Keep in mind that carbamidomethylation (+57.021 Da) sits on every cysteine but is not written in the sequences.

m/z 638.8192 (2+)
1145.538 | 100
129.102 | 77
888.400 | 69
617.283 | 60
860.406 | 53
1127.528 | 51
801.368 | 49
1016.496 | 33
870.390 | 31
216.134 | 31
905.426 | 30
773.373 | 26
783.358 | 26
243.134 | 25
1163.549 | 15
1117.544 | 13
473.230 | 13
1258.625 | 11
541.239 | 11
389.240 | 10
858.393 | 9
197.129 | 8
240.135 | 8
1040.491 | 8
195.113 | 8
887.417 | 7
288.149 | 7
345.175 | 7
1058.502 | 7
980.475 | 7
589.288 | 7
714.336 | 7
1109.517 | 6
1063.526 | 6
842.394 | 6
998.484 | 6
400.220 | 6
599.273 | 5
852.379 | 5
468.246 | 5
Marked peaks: 389.24 y3; 288.15 b2; 345.18 b3; 473.23 b4; 617.28 b6; 714.34 b7; 801.37 b8; 888.40 b9; 1016.50 b10; 1145.54 b11; 243.13 y2-H2O; 599.27 b6-H2O; 783.36 b8-H2O; 870.39 b9-H2O; 998.48 b10-H2O; 1127.53 b11-H2O; 589.29 a6; 773.37 a8; 860.41 a9; 1117.54 a11; 216.13 internal SK; 400.22 internal PSSK
Likeliest peptide: MRGQSGPSSKEL
Chance of being right: 99%
Mass error: -0.2 ppm
Matched intensity: 73%
Precursor neutral mass: 1275.624 Da

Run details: The material is from Caenorhabditis elegans. Recorded for this sample: strain: syp-4::ha(ie29); gfp::cosa-1(meIs8); genotype: HA-tagged SYP-4, GFP-tagged COSA-1; material: meiotic nuclei from germline; time: young adult (48 hours after L1); medium: peptone-enriched nematode growth medium with E. coli OP50; treatment: bait: anti-HA antibody (SYP-4::HA); extract: anti-HA immunoprecipitation, in-gel digestion. The digestion used chymotrypsin.